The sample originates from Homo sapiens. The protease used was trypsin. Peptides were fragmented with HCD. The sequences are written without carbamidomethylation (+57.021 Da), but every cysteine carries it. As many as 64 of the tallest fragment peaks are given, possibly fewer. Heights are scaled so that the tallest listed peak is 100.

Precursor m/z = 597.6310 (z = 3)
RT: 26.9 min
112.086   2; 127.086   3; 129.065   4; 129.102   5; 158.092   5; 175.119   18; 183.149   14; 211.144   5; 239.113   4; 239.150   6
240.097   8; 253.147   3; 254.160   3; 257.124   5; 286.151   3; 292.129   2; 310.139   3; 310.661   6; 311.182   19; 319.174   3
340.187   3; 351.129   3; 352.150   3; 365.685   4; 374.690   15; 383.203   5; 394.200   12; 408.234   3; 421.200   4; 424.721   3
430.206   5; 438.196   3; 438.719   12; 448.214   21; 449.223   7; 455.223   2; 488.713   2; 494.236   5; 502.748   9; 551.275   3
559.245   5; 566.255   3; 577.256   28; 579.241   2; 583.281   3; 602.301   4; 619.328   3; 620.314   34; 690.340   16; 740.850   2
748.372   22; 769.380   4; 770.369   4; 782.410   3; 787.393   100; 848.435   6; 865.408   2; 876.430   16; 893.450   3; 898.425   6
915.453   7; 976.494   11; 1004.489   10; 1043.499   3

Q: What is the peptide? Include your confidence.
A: GPRPPN(deam)QQQPIEGTDR (90%); or GPRPPNQ(deam)QQPIEGTDR (10%)
Positional isomers that this scan does not fully resolve.

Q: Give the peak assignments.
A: imm. R-NH3 at 112.086 | a2+ at 127.086 | y1-NH3+ at 158.092 | y1+ at 175.119 | int(PI-CO) at 183.149 | int(PI) at 211.144 | b5++ at 253.147 | int(PR) at 254.160 | int(QQ) at 257.124 | int(PPN(deam)) at 310.139 | b6++ at 310.661 | b3+ at 311.182 | int(PIE) at 340.187 | b7-H2O++ at 365.685 | b7++ at 374.690 | y7++ at 394.200 | b4+ at 408.234 | y4-H2O+ at 430.206 | int(PPN(deam)Q) at 438.196 | b8++ at 438.719 | y4+ at 448.214 | y8-H2O++ at 449.223 | b9-NH3++ at 494.236 | b9++ at 502.748 | b10++ at 551.275 | y5-H2O+ at 559.245 | int(PPN(deam)QQ) at 566.255 | y5+ at 577.256 | b6-H2O+ at 602.301 | b6+ at 620.314 | y6+ at 690.340 | y13++ at 740.850 | b7+ at 748.372 | y7-H2O+ at 769.380 | y7-NH3+ at 770.369 | y7+ at 787.393 | a8+ at 848.435 | b8+ at 876.430 | y8-NH3+ at 898.425 | y8+ at 915.453 | a9+ at 976.494 | b9+ at 1004.489

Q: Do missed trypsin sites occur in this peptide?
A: Missed sites: 0.

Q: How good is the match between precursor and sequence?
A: Since the calculated m/z is 597.6309, the error works out to +0.2 ppm.

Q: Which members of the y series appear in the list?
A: y1, y4, y5, y6, y7, y8 and y13.

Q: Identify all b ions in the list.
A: b3, b4, b5, b6, b7, b8, b9 and b10.